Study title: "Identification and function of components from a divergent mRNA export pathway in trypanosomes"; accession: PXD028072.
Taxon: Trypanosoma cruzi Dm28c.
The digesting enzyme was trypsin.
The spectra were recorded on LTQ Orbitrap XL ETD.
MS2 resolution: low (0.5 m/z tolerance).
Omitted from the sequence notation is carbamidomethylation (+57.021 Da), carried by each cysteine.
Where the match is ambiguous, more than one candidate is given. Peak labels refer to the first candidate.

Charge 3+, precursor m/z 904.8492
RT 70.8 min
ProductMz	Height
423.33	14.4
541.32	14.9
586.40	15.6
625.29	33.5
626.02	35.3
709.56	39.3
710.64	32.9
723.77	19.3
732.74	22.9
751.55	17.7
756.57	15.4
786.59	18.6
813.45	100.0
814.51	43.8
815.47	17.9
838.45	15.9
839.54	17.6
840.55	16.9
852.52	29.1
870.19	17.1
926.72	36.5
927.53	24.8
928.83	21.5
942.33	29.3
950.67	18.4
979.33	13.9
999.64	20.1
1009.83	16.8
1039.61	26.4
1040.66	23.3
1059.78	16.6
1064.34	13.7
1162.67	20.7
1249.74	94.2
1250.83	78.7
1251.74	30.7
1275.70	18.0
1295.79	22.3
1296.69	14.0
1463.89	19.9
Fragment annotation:
423.33: y(3)
586.40: y(4)
625.29: y(11) 2+
709.56: y(13) 2+
732.74: b(14) 2+
756.57: y(6)
813.45: y(7)
814.51: y(7) isotope
839.54: b(8)
926.72: y(8)
927.53: y(8) isotope
950.67: b(18) 2+
979.33: b(19) 2+
1039.61: y(9)
1064.34: b(21) 2+
1249.74: y(11)
1250.83: y(11) isotope
1295.79: b(12)
1296.69: b(12) isotope
1463.89: b(14)
Possible sequences:
#1 IAVKNEAINLDNPAPLLLGGIYYLK (high, 90%)
Mass error: -0.2 ppm
Backbone bonds with an ion: 9 of 24
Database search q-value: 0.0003
Species: Trypanosoma cruzi
Measured neutral mass: 2711.526 Da